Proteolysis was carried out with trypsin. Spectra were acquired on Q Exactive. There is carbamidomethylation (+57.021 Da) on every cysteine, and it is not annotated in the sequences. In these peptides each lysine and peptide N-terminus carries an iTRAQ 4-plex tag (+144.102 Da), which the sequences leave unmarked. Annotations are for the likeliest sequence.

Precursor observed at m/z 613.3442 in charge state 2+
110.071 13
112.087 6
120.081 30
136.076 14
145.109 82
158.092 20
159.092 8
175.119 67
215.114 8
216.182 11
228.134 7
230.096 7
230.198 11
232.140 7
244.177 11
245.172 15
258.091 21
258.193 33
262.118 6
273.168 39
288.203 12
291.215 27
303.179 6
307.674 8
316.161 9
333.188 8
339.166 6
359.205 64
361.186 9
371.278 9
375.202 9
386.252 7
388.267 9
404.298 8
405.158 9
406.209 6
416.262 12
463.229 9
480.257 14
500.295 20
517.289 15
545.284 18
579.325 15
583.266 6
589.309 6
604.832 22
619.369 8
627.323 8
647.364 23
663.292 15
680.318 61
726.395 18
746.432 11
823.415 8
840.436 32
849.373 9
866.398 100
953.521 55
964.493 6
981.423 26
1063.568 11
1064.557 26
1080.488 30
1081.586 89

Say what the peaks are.
112.09 = Imm-R-NH3, 120.08 = Imm-F, 145.11 = tag ion, 158.09 = y(1)-NH3+, 175.12 = y(1)+, 215.11 = y(2)-NH3+, 232.14 = y(2)+, 245.17 = a(1)+, 273.17 = b(1)+, 316.16 = y(3)-NH3+, 333.19 = y(3)+, 361.19 = NFV internal, 375.20 = LNF internal, 386.25 = b(2)+, 463.23 = y(4)-NH3+, 480.26 = y(4)+, 500.30 = b(3)+, 579.33 = y(5)+, 604.83 = parent-NH3++, 619.37 = a(4)+, 647.36 = b(4)+, 726.40 = y(6)+, 746.43 = b(5)+, 823.42 = y(7)-NH3+, 840.44 = y(7)+, 953.52 = y(8)+

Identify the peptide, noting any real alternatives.
QLNFVFTGR
Reliability: 0.99